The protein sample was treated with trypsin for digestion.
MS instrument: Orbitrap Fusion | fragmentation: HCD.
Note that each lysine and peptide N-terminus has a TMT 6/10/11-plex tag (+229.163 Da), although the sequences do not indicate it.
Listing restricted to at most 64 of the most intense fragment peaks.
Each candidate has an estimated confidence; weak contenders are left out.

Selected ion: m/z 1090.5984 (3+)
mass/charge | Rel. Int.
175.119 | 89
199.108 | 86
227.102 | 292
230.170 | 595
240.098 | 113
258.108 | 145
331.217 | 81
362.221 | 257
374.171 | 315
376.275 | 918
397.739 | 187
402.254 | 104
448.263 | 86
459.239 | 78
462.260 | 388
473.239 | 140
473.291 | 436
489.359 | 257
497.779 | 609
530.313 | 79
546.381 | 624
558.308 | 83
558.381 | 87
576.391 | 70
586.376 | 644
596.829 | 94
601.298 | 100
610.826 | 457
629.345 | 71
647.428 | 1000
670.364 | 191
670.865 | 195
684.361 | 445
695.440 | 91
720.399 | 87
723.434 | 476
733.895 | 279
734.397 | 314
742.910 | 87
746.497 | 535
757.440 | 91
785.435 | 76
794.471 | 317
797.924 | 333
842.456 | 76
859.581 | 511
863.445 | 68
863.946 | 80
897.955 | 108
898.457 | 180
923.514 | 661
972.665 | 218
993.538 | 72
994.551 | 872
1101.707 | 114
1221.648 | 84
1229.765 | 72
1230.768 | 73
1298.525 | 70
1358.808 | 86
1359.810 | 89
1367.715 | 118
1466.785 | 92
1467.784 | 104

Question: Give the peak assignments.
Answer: 199.108 internal PE-CO, 227.102 internal PE, 230.170 intact tag, 240.098 internal EQ-H2O, 258.108 internal EQ, 331.217 b1, 362.221 b5^2+, 374.171 internal PEF, 376.275 y1, 397.739 b6^2+, 402.254 b2, 462.260 b7^2+, 473.239 internal PEFV, 473.291 b3, 489.359 y2, 497.779 b8^2+, 546.381 y3, 558.381 a4, 586.376 b4, 601.298 internal PEFVQ, 610.826 b10^2+, 647.428 y4, 684.361 b11^2+, 695.440 a5, 723.434 b5, 733.895 b12^2+, 734.397 b12^2+ M+1, 746.497 y5, 794.471 b6, 797.924 b13^2+, 859.581 y6, 863.445 b14^2+, 863.946 b14^2+ M+1, 897.955 b15-H2O^2+, 898.457 b15-H2O^2+ M+1, 923.514 b7, 972.665 y7, 994.551 b8, 1101.707 y8, 1229.765 y9, 1230.768 y9 M+1, 1358.808 y10, 1359.810 y10 M+1, 1367.715 b11, 1466.785 b12, 1467.784 b12 M+1

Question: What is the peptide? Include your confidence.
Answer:
* TAAIHAEAPEFVQMSVEQEILVTGIK, confident